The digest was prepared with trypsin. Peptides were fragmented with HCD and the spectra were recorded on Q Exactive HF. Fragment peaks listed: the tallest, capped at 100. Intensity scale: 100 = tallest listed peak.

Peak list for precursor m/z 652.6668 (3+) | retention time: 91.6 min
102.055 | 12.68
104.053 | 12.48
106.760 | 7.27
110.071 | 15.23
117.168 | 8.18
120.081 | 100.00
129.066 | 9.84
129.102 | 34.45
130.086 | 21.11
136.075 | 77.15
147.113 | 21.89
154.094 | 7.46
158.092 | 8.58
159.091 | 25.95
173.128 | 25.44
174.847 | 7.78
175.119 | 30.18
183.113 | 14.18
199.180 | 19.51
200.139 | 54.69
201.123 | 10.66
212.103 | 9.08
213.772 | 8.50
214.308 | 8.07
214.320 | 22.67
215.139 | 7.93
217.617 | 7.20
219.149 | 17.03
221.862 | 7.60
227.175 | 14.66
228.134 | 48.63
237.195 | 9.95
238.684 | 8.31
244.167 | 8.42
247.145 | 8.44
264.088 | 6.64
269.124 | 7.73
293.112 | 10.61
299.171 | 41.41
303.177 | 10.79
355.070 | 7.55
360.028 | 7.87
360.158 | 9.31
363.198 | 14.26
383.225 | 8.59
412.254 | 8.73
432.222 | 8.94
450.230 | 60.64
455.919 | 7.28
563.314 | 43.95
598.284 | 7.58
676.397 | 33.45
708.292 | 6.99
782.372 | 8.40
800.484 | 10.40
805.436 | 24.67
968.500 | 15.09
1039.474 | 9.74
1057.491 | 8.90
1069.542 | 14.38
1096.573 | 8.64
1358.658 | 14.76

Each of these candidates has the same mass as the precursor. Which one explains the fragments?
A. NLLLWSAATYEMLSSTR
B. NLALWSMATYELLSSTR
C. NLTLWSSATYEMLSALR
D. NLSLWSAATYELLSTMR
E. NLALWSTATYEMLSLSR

Answer: B (NLALWSMATYELLSSTR). The number of matched b and y ions is 5 for A, 12 for B, 2 for C, 2 for D and 5 for E.

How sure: 99%
Peak annotations: 102.055 is imm. E, 104.053 is imm. M, 136.075 is imm. Y, 158.092 is y1-NH3, 159.091 is imm. W, 173.128 is internal LS-CO, 175.119 is y1, 183.113 is internal LS-H2O, 199.180 is internal LL-CO, 200.139 is a2, 201.123 is internal LS, 227.175 is internal LL, 228.134 is b2, 293.112 is internal YE, 299.171 is b3, 363.198 is y3, 412.254 is b4, 432.222 is y4-H2O, 450.230 is y4, 563.314 is y5, 676.397 is y6, 805.436 is y7, 968.500 is y8, 1069.542 is y9, 1358.658 is y12